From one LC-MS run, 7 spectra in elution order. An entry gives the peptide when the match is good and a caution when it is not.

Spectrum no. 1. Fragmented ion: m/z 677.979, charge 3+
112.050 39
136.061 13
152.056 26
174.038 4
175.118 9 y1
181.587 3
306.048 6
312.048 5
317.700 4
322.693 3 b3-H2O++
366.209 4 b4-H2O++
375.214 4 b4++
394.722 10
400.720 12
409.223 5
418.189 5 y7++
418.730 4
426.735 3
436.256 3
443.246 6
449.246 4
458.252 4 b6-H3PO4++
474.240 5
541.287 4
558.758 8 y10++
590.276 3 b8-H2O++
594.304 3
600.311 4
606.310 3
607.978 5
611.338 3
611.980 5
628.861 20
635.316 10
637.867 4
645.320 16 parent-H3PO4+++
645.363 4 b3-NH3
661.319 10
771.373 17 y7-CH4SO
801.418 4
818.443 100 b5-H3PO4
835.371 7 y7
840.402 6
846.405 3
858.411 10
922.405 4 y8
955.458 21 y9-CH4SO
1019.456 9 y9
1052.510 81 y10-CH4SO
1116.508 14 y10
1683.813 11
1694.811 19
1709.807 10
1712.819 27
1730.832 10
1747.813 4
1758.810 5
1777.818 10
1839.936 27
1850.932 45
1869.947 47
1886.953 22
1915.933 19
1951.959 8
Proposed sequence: [+304.2071]-RNSSS[+79.9663]PPSPSSM[+15.9949]NQR, 60%; or [+304.2071]-RNSS[+79.9663]SPPSPSSM[+15.9949]NQR, 20%; or [+304.2071]-RNS[+79.9663]SSPPSPSSM[+15.9949]NQR, 10%
The site of the modification is ambiguous.

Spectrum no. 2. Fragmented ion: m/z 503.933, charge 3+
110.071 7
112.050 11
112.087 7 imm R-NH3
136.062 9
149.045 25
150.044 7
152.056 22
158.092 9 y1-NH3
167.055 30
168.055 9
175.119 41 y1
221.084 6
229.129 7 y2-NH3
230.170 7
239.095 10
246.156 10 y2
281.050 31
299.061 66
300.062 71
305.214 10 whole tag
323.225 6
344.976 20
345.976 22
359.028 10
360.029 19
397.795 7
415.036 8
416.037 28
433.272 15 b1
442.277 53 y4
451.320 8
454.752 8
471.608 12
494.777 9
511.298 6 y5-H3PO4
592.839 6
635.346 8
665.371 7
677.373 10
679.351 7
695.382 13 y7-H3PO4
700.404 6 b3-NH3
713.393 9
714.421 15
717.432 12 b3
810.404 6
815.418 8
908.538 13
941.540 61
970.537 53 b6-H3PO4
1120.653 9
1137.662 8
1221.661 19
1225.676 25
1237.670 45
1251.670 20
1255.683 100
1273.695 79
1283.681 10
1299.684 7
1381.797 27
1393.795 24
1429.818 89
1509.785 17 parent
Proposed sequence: [+304.2071]-QQRPSS[+79.9663]PVAR, 95%
Molecular formula: C54[13C]7H106N19[15N]2O21P

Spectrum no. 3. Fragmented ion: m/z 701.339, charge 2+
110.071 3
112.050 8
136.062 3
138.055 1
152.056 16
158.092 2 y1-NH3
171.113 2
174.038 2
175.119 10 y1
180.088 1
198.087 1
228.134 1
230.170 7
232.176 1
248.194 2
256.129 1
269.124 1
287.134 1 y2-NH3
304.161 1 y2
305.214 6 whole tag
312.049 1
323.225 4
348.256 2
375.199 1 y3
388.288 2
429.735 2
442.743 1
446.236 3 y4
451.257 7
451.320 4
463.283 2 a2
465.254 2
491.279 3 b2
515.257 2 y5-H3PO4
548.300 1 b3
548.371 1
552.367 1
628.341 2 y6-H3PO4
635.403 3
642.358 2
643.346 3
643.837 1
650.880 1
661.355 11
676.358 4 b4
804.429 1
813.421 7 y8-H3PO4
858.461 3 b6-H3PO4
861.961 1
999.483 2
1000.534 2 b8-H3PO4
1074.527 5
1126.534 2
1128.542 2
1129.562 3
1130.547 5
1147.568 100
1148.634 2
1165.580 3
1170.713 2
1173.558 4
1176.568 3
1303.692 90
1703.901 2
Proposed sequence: [+304.2071]-GEGQLS[+79.9663]AAER, 90%
Molecular formula: C48[13C]7H94N15[15N]2O23P
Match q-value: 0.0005

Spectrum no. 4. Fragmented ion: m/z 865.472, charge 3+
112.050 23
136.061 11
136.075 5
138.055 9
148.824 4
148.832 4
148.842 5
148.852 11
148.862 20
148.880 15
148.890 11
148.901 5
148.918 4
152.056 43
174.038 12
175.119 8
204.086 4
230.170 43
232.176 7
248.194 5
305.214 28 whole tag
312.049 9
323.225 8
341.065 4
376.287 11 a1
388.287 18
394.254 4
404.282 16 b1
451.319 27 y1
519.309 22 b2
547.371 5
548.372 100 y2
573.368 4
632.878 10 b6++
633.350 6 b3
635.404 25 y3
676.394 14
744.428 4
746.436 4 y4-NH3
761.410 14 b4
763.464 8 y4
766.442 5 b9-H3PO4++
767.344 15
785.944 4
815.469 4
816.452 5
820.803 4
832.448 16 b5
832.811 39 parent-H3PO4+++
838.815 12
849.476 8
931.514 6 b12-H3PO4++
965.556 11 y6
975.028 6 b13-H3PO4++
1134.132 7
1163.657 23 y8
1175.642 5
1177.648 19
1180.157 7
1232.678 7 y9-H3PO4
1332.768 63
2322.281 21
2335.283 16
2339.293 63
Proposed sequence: [+304.2071]-VDNQAK[+304.2071]S[+79.9663]PTTTQSPK[+304.2071], 75%; or [+304.2071]-VDNQAK[+304.2071]SPT[+79.9663]TTQSPK[+304.2071], 20%
The site of the modification is ambiguous.

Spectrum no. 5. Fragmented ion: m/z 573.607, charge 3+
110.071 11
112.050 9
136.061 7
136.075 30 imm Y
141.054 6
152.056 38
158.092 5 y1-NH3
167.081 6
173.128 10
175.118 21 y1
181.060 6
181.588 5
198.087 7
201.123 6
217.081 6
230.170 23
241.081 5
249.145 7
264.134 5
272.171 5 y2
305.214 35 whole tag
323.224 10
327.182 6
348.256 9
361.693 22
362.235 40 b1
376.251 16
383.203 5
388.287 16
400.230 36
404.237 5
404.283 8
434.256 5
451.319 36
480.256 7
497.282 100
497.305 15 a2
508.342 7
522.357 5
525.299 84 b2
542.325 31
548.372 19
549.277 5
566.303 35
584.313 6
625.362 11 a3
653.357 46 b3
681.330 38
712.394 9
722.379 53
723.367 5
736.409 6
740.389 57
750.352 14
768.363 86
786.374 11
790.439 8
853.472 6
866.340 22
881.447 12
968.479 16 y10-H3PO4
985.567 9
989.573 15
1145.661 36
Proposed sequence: [+304.2071]-GYQALSDSS[+79.9663]PGPR, 35%; or [+304.2071]-GYQALS[+79.9663]DSSPGPR, 35%; or [+304.2071]-GYQALSDS[+79.9663]SPGPR, 20%
The site of the modification is ambiguous.

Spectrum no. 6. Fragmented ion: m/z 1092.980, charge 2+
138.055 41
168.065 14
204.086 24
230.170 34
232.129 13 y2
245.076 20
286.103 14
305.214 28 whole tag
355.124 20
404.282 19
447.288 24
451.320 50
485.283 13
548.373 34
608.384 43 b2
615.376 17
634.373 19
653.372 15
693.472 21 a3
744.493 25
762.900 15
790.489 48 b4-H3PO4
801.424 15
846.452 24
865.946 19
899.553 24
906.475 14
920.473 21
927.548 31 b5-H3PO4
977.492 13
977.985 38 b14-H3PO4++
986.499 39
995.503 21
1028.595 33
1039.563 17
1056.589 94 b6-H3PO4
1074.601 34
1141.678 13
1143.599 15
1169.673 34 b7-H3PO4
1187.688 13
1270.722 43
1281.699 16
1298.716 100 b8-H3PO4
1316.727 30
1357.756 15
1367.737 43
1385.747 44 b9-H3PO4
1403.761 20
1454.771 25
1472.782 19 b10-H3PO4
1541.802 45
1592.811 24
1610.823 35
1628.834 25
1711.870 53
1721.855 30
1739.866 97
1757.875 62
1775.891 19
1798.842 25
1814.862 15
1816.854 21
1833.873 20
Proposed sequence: [+304.2071]-FRIS[+79.9663]HELESSSS[+79.9663]EVN, 20%; or [+304.2071]-FRISHELESSS[+79.9663]S[+79.9663]EVN, 15%; or [+304.2071]-FRIS[+79.9663]HELESSS[+79.9663]SEVN, 15%; or [+304.2071]-FRISHELESS[+79.9663]SS[+79.9663]EVN, 15%
The site of the modification is ambiguous.

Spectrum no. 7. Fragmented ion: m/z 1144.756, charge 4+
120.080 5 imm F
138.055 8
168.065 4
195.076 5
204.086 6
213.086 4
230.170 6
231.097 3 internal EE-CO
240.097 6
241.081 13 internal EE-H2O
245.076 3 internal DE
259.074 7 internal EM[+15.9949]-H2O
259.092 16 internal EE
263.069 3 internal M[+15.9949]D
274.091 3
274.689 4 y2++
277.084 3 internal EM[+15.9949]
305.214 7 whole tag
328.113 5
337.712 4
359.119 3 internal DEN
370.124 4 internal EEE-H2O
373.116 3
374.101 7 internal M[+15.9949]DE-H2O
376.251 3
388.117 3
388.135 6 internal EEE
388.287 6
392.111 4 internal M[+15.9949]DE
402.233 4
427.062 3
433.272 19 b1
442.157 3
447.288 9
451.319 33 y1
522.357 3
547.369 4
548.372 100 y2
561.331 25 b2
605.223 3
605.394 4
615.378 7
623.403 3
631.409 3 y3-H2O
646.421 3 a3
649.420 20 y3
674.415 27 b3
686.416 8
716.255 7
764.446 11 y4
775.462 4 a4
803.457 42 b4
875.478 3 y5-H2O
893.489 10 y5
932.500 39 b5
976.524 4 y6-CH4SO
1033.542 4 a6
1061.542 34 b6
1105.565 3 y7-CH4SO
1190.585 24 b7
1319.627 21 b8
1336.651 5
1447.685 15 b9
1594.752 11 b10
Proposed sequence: [+304.2071]-QQLEEEEEQFSGVQM[+15.9949]DENVLNANS[+79.9663]EEEM[+15.9949]EDTPK[+304.2071], 45%; or [+304.2071]-QQLEEEEEQFS[+79.9663]GVQM[+15.9949]DENVLNANSEEEM[+15.9949]EDTPK[+304.2071], 40%
The site of the modification is ambiguous.

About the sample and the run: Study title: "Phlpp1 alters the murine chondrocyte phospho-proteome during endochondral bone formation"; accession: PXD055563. Organism of origin: Mus musculus. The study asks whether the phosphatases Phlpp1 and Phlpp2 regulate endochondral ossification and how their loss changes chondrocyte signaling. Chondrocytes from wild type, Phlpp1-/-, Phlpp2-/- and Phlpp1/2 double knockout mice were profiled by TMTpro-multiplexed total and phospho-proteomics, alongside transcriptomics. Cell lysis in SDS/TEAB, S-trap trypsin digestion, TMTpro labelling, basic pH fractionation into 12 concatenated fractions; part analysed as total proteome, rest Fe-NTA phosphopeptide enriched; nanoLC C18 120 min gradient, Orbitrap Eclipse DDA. Digestion was done with trypsin.